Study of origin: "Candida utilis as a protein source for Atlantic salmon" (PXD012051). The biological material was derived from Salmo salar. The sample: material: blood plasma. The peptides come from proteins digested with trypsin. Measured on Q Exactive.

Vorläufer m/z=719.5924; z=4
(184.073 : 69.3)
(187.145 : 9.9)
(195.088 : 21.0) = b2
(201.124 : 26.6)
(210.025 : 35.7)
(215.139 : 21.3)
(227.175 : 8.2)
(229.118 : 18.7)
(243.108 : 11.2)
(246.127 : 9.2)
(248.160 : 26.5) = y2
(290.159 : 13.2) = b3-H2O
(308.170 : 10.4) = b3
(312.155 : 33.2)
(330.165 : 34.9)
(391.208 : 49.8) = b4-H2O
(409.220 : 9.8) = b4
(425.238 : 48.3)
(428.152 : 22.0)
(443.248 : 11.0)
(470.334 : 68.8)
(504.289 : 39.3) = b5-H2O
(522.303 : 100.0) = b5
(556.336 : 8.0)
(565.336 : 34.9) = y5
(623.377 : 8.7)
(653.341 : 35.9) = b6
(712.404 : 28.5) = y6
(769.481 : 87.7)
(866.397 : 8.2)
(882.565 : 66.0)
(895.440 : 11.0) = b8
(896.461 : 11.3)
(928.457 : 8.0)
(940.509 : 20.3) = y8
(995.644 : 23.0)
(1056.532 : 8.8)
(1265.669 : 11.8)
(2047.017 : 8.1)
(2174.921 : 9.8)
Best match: HGITIMNQIDDC(cam)VGH(ox)LDDLFGFLTK - 80%; else HGITIM(ox)NQIDDC(cam)VGHLDDLFGFLTK - 5%
Species: Salmo salar | Observed mass: 2874.340 Da